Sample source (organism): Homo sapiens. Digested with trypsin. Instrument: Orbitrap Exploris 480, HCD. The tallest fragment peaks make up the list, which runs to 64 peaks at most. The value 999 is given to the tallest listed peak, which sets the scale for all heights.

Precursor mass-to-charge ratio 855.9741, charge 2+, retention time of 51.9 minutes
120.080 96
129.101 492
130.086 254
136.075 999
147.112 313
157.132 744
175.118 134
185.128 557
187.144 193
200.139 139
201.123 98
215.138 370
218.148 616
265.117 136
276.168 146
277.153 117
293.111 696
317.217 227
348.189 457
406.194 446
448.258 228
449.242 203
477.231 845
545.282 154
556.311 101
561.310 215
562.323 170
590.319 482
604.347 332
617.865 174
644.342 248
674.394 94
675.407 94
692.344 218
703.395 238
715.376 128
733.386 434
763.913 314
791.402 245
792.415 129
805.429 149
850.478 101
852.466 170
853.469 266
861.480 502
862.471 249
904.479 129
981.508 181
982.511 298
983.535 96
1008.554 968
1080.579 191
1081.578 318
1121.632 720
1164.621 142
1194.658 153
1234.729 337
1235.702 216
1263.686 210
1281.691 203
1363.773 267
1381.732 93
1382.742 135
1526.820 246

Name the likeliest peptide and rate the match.
#1 AIYELLFKEGVMVAK, 0.99

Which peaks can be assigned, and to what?
120.080 Imm-F
129.101 y1-H2O
130.086 y1-NH3
136.075 Imm-Y
147.112 y1
157.132 a2
185.128 b2
200.139 y2-H2O
201.123 y2-NH3
218.148 y2
265.117 int(YE-CO)
276.168 int(FK)
277.153 int(IY)
293.111 int(YE)
317.217 y3
348.189 b3
406.194 int(IYE)
448.258 y4
477.231 b4
562.323 a5
590.319 b5
604.347 y6
617.865 y11 2+
675.407 a6
703.395 b6
715.376 y7-H2O
733.386 y7
763.913 y13 2+
850.478 b7
861.480 y8
1008.554 y9
1121.632 y10
1164.621 b10
1234.729 y11
1235.702 a11
1263.686 b11
1363.773 y12
1526.820 y13

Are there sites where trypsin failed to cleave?
Yes, 1: after K8.

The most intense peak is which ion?
The peak at m/z 136.075 is Imm-Y: the immonium ion of tyrosine.

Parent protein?
Small ribosomal subunit protein eS10 (RPS10, P46783), residues 10 to 24.

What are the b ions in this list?
b2, b3, b4, b5, b6, b7, b10 and b11.